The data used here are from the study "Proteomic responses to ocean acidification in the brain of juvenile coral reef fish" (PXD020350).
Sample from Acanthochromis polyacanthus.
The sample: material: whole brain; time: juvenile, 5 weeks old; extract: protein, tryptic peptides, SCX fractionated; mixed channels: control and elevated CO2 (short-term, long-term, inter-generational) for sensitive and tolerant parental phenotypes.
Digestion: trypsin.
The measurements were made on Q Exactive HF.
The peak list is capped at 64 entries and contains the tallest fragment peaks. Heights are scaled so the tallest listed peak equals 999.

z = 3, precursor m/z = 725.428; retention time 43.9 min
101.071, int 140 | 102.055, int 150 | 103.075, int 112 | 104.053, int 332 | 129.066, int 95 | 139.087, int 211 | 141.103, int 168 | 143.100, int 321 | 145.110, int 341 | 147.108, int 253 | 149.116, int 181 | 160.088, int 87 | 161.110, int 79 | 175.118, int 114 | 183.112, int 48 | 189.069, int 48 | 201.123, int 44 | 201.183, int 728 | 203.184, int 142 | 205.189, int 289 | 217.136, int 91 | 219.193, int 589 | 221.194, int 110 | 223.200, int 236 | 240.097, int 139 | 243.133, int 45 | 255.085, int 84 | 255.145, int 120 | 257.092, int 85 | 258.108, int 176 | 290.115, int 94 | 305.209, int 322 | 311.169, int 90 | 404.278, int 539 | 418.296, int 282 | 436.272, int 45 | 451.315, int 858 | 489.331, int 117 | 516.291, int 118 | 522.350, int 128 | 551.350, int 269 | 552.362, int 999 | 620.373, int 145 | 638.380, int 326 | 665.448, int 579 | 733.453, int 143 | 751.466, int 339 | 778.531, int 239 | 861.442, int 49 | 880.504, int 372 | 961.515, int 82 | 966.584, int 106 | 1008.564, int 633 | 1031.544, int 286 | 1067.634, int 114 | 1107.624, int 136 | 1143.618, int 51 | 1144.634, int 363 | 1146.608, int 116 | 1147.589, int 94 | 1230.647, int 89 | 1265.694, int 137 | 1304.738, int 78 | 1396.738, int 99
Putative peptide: (+304.21)-VFSIEQVTGMLLTK(+304.21) (confident)
Modifications: an iTRAQ 8-plex tag on the N-terminus and an iTRAQ 8-plex tag on K14 | Backbone bonds with an ion: 13 of 13 | Precursor neutral mass: 2173.262 Da | Stretches of unproven order: none
Peak identities: 451.315 y1, 552.362 y2, 665.448 y3, 778.531 y4, 966.584 y6, 1067.634 y7, 404.278 b1, 551.350 b2, 638.380 b3, 751.466 b4, 880.504 b5, 1008.564 b6, 1107.624 b7, 1265.694 b9, 1396.738 b10, 620.373 b3-H2O, 733.453 b4-H2O, 183.112 int(SI-H2O), 189.069 int(GM), 201.123 int(SI), 240.097 int(EQ-H2O), 243.133 int(IE), 258.108 int(EQ), 290.115 int(TGM), 101.071 Imm-Q, 102.055 Imm-E, 104.053 Imm-M, 305.209 intact tag